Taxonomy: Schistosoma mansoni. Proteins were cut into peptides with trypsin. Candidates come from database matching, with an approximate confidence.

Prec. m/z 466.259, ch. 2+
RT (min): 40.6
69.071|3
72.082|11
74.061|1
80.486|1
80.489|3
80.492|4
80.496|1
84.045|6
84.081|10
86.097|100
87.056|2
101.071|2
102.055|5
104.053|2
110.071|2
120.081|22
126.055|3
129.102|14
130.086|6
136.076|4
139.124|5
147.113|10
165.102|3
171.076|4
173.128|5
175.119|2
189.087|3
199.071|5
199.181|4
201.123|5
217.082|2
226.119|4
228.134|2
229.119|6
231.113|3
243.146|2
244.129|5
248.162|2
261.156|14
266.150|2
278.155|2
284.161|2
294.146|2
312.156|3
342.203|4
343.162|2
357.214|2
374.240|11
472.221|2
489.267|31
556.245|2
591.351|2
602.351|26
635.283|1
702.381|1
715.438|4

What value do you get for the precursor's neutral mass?
930.503 Da, obtained as 2 × (m/z − 1.00728).

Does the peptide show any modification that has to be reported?
No, none to report.

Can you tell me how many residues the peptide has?
Residue count: 8.

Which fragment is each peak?
147.11: y_1 +K; 261.16: y_2 +N; 374.24: y_3 +L; 489.27: y_4 +D; 602.35: y_5 +I; 715.44: y_6 +I; 217.08: b_2 +ES; 129.10: y_1-H2O; 130.09: y_1-NH3; 243.15: y_2-H2O; 244.13: y_2-NH3; 357.21: y_3-NH3; 199.07: b_2-H2O; 312.16: b_3-H2O; 102.06: a_1; 189.09: a_2; 173.13: int(SI-CO); 201.12: int(SI); 228.13: int(LN); 229.12: int(ID); 342.20: int(IID); 343.16: int(DLN); 84.05: imm. E-H2O; 84.08: imm. K-NH3; 86.10: imm. L/I; 87.06: imm. N

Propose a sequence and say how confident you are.
ESIIDLNK - very strong, 99%

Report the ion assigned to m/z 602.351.
mz=602.351; ion=y_5; description=the last 5 residues (IDLNK), charge 1+